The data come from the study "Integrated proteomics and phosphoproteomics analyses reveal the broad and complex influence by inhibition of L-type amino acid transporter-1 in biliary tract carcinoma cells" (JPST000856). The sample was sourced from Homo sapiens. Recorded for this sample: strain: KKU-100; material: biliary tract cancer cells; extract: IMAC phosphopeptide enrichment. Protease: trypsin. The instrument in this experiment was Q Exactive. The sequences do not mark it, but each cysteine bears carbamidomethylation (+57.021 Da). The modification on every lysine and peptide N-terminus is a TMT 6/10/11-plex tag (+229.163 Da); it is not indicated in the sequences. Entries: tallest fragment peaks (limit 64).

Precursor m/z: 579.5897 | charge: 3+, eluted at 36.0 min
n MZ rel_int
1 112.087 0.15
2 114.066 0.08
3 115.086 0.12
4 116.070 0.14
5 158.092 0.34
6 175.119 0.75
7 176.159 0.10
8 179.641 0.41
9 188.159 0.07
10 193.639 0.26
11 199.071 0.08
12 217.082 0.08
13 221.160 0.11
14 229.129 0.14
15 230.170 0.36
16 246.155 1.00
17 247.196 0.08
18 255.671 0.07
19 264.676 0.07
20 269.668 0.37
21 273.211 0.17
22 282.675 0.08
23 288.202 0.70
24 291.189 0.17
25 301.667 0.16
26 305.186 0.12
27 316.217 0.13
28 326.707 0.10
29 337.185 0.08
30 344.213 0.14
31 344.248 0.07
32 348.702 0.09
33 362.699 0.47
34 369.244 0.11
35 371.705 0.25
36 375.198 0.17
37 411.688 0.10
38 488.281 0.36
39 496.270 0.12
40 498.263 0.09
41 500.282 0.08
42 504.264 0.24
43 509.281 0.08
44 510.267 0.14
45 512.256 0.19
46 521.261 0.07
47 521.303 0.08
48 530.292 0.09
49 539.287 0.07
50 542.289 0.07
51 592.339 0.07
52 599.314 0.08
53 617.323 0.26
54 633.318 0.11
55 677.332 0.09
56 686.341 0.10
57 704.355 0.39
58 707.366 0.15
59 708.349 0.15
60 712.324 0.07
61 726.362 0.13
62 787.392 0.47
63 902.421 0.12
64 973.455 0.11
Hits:
1. RM(ox)S(ph)ADM(ox)SEIEAR, very high, 99%
Modified residues: oxidation on M2, phosphorylation on S3 and oxidation on M6
Precursor error: -0.0 ppm
Matched intensity: 45%
Cleavages seen: 7 of 11
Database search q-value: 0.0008
Protein's organism: Homo sapiens
Neutral mass: 1735.747 Da
Order not shown by the fragments: M2-M6
Ion assignments:
175.119  y1
246.155  y2
375.198  y3
488.281  y4
617.323  y5
704.355  y6
193.639  b1 2+
158.092  y1-NH3
229.129  y2-NH3
599.314  y5-H2O
686.341  y6-H2O
787.392  y7-CH4SO
902.421  y8-CH4SO
973.455  y9-CH4SO
301.667  b3-H3PO4 2+
337.185  b4-H3PO4 2+
112.087  immonium R-NH3
230.170  cleaved tag